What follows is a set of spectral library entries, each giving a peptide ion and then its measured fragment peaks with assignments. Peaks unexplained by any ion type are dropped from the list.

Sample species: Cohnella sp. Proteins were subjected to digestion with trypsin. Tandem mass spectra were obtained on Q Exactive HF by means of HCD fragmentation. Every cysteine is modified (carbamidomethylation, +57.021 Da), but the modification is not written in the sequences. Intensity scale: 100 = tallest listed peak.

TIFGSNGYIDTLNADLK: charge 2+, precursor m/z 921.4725
{1627.797, 17%} "y15"
{1480.732, 26%} "y14"
{1423.694, 11%} "y13"
{1336.669, 17%} "y12"
{1222.628, 32%} "y11"
{1165.606, 18%} "y10"
{1002.547, 68%} "y9"
{912.944, 9%} "precursor-NH3^2"
{889.464, 58%} "y8"
{814.404, 13%} "y15^2"
{805.895, 14%} "y15-NH3^2"
{805.390, 11%} "y15-H2O^2"
{774.440, 19%} "y7"
{673.395, 15%} "y6"
{660.294, 8%} "b7-NH3"
{560.307, 23%} "y5"
{446.262, 9%} "y4"
{406.173, 8%} "int. FGSN"
{375.223, 13%} "y3"
{362.209, 8%} "b3"
{357.213, 9%} "y3-H2O"
{335.137, 8%} "int. NGY"
{260.197, 21%} "y2"
{215.139, 73%} "b2"
{187.145, 100%} "a2"
{147.113, 16%} "y1"
{136.076, 14%} "imm Y"
{130.087, 8%} "y1-NH3"
{129.103, 10%} "y1-H2O"
{120.081, 29%} "imm F"
Confidence: very high, 99%

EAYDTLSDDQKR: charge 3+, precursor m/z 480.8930
{748.360, 37%} "y6"
{661.324, 10%} "y5"
{620.792, 5%} "y10^2"
{546.300, 9%} "y4"
{539.264, 23%} "y9^2"
{530.258, 17%} "y9-H2O^2"
{431.225, 19%} "y7^2"
{374.683, 23%} "y6^2"
{303.211, 6%} "y2"
{201.087, 6%} "b2"
{183.076, 12%} "b2-H2O"
{175.119, 13%} "y1"
{173.092, 14%} "a2"
{136.076, 100%} "imm Y"
{102.055, 8%} "a1"
Confidence: very high, 99%